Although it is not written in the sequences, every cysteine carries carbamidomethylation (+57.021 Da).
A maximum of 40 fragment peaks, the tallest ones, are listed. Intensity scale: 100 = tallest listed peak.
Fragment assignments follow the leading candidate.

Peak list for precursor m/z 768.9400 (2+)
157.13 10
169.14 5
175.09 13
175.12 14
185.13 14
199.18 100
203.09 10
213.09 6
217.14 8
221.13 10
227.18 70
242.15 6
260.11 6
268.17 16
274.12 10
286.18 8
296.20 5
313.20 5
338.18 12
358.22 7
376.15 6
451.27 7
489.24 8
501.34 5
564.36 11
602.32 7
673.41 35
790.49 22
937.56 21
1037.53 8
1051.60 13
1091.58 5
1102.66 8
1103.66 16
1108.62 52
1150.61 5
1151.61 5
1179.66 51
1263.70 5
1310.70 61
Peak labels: none made
Peptide matches: not identified
Measured neutral mass: 1535.865 Da

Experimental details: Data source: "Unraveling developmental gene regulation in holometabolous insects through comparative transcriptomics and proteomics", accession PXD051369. The sample was prepared from Bombyx mori. Experimental condition: material: whole animal; time: egg, freshly laid (white); stage: egg. Peptides were generated by digestion with trypsin. The fragmentation method was HCD, and the measurements were made on Orbitrap Exploris 480.